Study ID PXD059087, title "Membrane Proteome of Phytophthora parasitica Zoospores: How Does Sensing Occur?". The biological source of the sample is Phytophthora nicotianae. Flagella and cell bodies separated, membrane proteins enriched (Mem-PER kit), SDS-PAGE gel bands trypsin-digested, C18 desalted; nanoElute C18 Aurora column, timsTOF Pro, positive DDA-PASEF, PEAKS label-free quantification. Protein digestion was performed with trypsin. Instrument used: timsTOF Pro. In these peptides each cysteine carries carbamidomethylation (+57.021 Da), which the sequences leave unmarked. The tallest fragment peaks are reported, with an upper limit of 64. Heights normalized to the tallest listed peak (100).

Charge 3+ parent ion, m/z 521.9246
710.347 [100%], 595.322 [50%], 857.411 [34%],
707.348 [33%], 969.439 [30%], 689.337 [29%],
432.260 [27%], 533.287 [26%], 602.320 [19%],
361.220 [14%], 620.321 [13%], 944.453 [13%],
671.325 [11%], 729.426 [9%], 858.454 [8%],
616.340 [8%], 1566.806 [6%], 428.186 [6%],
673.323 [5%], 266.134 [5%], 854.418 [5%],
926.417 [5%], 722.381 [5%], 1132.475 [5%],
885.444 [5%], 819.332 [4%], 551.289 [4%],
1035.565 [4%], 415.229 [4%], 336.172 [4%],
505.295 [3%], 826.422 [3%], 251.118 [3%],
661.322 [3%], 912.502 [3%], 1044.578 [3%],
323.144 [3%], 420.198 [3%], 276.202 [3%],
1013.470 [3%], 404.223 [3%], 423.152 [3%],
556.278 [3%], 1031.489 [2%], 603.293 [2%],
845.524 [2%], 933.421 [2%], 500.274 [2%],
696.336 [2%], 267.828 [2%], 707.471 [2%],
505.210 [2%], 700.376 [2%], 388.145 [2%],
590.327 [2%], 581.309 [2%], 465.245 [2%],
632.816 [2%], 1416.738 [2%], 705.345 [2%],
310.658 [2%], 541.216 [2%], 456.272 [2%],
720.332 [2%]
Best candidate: HQGPLSSFDYASVR (confidence 0.99)
Formula: C69H102N20O22
Intensity explained: 69%
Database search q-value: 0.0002
Order not fixed by the main ion series: H1-G3, S12-R14
Assignments:
m/z 310.658: b6++
m/z 323.144: b3
m/z 361.220: y3
m/z 415.229: y4-NH3
m/z 420.198: b4
m/z 432.260: y4
m/z 533.287: b5
m/z 595.322: y5
m/z 603.293: b6-NH3
m/z 620.321: b6
m/z 689.337: b7-H2O
m/z 705.345: y13-NH3++
m/z 707.348: b7
m/z 710.347: y6
m/z 826.422: a8
m/z 854.418: b8
m/z 857.411: y7
m/z 944.453: y8
m/z 969.439: b9
m/z 1013.470: y9-H2O
m/z 1031.489: y9